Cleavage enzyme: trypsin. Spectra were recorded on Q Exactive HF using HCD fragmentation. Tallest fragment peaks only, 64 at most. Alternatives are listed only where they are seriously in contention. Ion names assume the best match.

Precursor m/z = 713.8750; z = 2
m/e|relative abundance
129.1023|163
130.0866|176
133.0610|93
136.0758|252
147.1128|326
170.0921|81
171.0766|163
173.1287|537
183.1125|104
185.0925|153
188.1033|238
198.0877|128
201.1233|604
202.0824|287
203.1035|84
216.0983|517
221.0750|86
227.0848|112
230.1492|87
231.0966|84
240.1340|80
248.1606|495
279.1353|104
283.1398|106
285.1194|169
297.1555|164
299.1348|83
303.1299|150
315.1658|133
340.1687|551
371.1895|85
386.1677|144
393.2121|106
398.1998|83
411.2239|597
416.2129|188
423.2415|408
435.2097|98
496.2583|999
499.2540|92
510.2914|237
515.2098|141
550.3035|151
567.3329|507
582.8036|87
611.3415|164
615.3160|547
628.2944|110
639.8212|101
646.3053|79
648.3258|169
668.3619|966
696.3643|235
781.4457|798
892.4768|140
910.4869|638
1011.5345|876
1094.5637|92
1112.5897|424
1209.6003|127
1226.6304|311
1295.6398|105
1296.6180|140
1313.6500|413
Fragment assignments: 147.1128 -> y1; 248.1606 -> y2; 411.2239 -> y3; 510.2914 -> y4; 611.3415 -> y5; 668.3619 -> y6; 781.4457 -> y7; 910.4869 -> y8; 1011.5345 -> y9; 1112.5897 -> y10; 1226.6304 -> y11; 1313.6500 -> y12; 201.1233 -> b2; 315.1658 -> b3; 416.2129 -> b4; 646.3053 -> b6; 129.1023 -> y1-H2O; 130.0866 -> y1-NH3; 230.1492 -> y2-H2O; 393.2121 -> y3-H2O; 892.4768 -> y8-H2O; 1094.5637 -> y10-H2O; 1209.6003 -> y11-NH3; 1295.6398 -> y12-H2O; 648.3258 -> y12-H2O++; 183.1125 -> b2-H2O; 297.1555 -> b3-H2O; 398.1998 -> b4-H2O; 499.2540 -> b5-H2O; 628.2944 -> b6-H2O; 173.1287 -> a2; 185.0925 -> internal TT-H2O; 188.1033 -> internal NT-CO; 198.0877 -> internal NT-H2O; 202.0824 -> internal SN; 203.1035 -> internal TT; 216.0983 -> internal NT; 231.0966 -> internal TE; 285.1194 -> internal SNT-H2O; 303.1299 -> internal SNT; 136.0758 -> immonium Y
Putative peptide: ISNTTEIGTVYTK
Conf.: 99%
Modified residues: none
Formula: C62H103N15O23
Theoretical neutral mass: 1425.7351 Da
Error: +0.2 ppm
Backbone bonds with an ion: 12 of 12